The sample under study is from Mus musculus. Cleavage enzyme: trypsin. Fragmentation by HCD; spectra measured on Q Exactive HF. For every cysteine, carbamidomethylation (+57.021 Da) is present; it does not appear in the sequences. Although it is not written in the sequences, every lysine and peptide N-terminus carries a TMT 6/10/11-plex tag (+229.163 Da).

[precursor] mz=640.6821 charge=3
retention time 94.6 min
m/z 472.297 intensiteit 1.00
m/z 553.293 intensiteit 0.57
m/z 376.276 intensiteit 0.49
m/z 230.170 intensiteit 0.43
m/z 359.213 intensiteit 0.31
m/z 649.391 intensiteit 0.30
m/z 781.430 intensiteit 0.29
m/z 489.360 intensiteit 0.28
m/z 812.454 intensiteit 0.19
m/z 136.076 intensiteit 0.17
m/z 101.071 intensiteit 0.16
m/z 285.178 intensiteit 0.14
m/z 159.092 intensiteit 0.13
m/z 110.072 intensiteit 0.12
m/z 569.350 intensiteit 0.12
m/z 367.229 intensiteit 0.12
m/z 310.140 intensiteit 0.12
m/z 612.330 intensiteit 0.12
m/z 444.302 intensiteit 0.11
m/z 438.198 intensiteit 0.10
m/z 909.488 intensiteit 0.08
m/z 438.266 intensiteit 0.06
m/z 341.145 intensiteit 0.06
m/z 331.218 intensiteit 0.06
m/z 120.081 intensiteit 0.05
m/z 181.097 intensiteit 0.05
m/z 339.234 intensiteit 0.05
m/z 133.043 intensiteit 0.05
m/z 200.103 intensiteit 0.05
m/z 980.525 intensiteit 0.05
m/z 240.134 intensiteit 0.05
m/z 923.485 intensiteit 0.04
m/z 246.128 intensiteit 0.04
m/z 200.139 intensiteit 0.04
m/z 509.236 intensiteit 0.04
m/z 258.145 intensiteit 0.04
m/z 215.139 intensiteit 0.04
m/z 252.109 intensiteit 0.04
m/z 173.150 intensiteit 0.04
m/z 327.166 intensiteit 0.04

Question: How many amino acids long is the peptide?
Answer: 12 residues.

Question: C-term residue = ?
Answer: The residue is lysine (K).

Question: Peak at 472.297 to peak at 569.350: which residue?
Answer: The difference is 97.053, which corresponds to proline (P), residue mass 97.053.

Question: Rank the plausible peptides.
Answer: ELPPDQAQYCIK
Estimated confidence: 0.99

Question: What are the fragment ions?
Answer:
* 101.07 = Imm-Q
* 133.04 = Imm-C(cam)
* 136.08 = Imm-Y
* 200.10 = int QA
* 230.17 = intact tag
* 310.14 = int PPD
* 331.22 = a1
* 341.15 = int PDQ
* 359.21 = b1
* 376.28 = y1
* 438.20 = int PPDQ
* 444.30 = a2
* 472.30 = b2
* 489.36 = y2
* 509.24 = int PPDQA
* 569.35 = b3
* 649.39 = y3
* 781.43 = b5
* 812.45 = y4
* 909.49 = b6
* 923.49 = y5-NH3
* 980.53 = b7